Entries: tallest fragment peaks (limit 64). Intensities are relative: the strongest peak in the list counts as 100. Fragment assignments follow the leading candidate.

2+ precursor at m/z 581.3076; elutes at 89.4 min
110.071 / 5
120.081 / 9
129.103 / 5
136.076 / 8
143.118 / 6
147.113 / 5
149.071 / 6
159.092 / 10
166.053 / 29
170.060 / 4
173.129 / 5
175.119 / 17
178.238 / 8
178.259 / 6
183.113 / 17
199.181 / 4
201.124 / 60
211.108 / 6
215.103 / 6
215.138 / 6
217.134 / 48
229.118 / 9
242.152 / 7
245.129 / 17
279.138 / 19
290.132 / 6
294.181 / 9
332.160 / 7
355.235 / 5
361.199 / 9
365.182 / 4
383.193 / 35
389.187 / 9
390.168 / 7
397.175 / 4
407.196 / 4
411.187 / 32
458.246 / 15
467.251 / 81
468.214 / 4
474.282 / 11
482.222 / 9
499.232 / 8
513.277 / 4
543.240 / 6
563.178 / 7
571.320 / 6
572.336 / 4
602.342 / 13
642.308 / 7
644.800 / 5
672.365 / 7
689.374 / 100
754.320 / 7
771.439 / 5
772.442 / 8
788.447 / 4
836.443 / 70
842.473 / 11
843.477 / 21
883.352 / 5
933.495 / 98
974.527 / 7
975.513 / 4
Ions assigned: 175.119 (y1 +R) | 361.199 (y2 +W) | 474.282 (y3 +L) | 602.342 (y4 +Q) | 689.374 (y5 +S) | 836.443 (y6 +F) | 933.495 (y7 +P) | 467.251 (y7²⁺) | 229.118 (b2 +EV) | 458.246 (y7-H2O²⁺) | 211.108 (b2-H2O) | 201.124 (a2) | 217.134 (internal-PF-CO) | 242.152 (internal-QL) | 245.129 (internal-PF) | 332.160 (internal-PFS) | 120.081 (Imm-F) | 159.092 (Imm-W)
Possible sequences:
1. EVPFSQLWR (prob. 0.99)
Chemical formula: C55H80N14O14; Precursor mass error: +2.4 ppm; Share of listed intensity explained: 60%; Cleavages seen: 7 of 8; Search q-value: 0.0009

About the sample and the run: The sample under study is from Moorella thermoacetica ATCC 39073. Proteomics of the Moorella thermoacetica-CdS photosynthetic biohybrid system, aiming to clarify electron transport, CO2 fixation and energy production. Experimental condition: strain: ATCC 39073. Proteolytic enzyme: trypsin. Mass spectrometer Orbitrap Fusion Lumos, fragmentation HCD.